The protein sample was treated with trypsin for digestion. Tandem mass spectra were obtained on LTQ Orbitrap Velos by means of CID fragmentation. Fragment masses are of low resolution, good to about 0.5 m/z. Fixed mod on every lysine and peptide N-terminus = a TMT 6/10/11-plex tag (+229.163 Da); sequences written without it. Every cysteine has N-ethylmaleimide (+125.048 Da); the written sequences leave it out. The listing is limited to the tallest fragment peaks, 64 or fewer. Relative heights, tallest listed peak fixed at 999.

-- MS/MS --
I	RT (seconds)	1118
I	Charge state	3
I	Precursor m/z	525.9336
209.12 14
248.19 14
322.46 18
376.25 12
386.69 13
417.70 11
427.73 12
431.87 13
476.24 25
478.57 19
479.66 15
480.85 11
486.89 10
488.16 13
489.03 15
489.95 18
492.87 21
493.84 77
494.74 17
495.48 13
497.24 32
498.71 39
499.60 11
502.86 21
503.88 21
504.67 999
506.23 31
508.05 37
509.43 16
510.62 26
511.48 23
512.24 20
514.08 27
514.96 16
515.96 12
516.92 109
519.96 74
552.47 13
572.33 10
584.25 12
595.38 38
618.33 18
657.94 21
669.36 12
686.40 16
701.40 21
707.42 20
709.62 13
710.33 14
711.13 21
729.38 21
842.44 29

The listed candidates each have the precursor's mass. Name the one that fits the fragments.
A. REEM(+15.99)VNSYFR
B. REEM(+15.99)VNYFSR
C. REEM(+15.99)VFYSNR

REEM(+15.99)VNYFSR, candidate B. Number of matched b and y ions: 8 for A, 10 for B and 7 for C.

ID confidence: 99%
Fragment annotation:
* 502.86 = b6 2+
* 657.94 = b8 2+
* 701.40 = b9 2+
* 497.24 = b2-H2O
* 493.84 = b6-H2O 2+